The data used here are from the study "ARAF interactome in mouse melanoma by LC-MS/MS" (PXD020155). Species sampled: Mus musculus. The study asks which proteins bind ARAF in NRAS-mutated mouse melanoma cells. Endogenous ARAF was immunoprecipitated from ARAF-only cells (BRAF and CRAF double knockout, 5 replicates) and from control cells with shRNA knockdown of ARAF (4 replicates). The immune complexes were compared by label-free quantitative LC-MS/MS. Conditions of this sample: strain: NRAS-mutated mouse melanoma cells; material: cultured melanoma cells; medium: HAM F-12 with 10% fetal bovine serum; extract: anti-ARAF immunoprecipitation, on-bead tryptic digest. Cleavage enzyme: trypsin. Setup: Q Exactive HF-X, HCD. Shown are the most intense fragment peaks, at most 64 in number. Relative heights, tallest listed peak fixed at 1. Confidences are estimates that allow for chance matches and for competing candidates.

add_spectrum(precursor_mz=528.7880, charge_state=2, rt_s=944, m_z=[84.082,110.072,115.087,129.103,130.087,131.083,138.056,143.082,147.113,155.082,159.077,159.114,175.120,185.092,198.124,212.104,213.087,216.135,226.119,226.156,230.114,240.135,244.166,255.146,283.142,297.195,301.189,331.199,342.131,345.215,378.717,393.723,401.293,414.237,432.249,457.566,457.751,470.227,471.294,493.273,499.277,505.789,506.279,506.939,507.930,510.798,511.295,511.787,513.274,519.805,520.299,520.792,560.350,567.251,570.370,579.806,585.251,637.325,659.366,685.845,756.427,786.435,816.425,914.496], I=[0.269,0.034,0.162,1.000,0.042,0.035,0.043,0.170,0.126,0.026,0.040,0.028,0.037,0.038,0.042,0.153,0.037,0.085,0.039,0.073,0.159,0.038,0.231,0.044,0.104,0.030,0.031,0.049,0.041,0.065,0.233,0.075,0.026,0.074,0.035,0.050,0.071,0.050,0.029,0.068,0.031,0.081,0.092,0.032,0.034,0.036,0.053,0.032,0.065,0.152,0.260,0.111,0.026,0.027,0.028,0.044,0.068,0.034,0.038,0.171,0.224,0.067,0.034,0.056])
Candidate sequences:
1. AASAPAKESPK, probability 99%
Modifications: none
Formula: C45H77N13O16
Precursor error: +0.3 ppm
Explained intensity: 58%
Cleavages seen: 7 of 10
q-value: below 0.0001
Annotation: 129.10 is y1-H2O | 84.08 is Imm-K-NH3 | 378.72 is y7 2+ | 244.17 is y2 | 756.43 is y7 | 143.08 is b2 | 115.09 is a2 | 230.11 is b3 | 212.10 is b3-H2O | 147.11 is y1 | 283.14 is b4-H2O | 414.24 is y8 2+ | 226.16 is y2-H2O | 457.75 is y9 2+ | 493.27 is y10 2+ | 914.50 is y9 | 331.20 is y3 | 130.09 is y1-NH3 | 240.14 is int. APA | 297.20 is int. PAK